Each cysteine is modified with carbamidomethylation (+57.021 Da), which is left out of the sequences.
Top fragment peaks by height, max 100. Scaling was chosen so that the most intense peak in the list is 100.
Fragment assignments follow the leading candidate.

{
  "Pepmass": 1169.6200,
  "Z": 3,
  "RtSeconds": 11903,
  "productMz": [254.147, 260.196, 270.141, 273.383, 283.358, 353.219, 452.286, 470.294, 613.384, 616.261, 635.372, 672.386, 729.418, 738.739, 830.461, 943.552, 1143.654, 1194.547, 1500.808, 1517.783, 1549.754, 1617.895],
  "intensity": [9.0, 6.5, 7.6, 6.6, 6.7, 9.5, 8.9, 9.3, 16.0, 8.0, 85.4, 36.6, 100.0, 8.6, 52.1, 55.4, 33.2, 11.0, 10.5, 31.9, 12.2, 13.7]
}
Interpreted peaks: 260.196: y2 +IK; 672.386: y6; 729.418: y7 +G; 830.461: y8 +T; 943.552: y9 +L; 1143.654: y11 +SL; 1517.783: y15; 470.294: b5; 1500.808: y15-NH3; 254.147: b3-H2O; 353.219: b4-H2O; 452.286: b5-H2O
Peptide candidates:
#1 LASVVIDGTTYTSGPIDSIVDTGTSLLTGPTDVIK - 60%
Precursor neutral mass: 3505.838 Da

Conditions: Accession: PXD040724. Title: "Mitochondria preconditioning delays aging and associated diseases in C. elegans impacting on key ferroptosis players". The sample originates from Caenorhabditis elegans. The study asks whether mild iron depletion, through frataxin silencing or the iron chelator bipyridine, protects C. elegans against hypoxia-, age- and proteotoxicity-induced neuromuscular decline, possibly by counteracting ferroptosis. Proteomics of worm lysates was used to examine the mechanism. Sample details: material: whole worms; extract: tryptic digest of worm lysate. Protease for the digest: trypsin. The mass spectrometer was Q Exactive.